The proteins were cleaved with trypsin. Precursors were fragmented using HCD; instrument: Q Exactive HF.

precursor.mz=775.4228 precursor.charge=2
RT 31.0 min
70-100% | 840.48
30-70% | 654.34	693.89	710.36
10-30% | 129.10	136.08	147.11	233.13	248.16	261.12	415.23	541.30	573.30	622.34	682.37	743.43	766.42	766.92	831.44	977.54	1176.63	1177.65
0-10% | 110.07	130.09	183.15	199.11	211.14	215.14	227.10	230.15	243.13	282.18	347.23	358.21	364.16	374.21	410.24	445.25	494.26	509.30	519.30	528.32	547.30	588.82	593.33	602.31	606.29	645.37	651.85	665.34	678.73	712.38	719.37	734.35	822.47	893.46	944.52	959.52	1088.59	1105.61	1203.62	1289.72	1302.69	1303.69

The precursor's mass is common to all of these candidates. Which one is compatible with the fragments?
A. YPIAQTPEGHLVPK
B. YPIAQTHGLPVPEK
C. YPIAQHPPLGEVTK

The answer is YPIAQHPPLGEVTK, option C.

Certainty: almost certain, 99%
Matched peaks: y8 (840.48), b6 (710.36), y13++ (693.89), y9 (977.54), y2 (248.16), a6 (682.37), b2 (261.12), parent-NH3++ (766.92), y1 (147.11), parent-H2O++ (766.42), y7 (743.43), y11 (1176.63), a2 (233.13), b5 (573.30), imm. Y (136.08), y1-H2O (129.10), imm. H (110.07), y11++ (588.82), b4 (445.25), y12 (1289.72), b11 (1203.62), y10-NH3 (1088.59), y3 (347.23), y1-NH3 (130.09), b11++ (602.31), int(PIAQ) (410.24), int(PIAQH) (547.30), b12 iso1 (1303.69), y8-H2O (822.47), int(PIA) (282.18), int(PI) (211.14), b12 (1302.69), b3 (374.21), int(PPLGEV) (593.33), b12++ (651.85), y10 (1105.61), int(PPLGE) (494.26), int(PI-CO) (183.15), y12++ (645.37), y2-H2O (230.15), y9-H2O (959.52)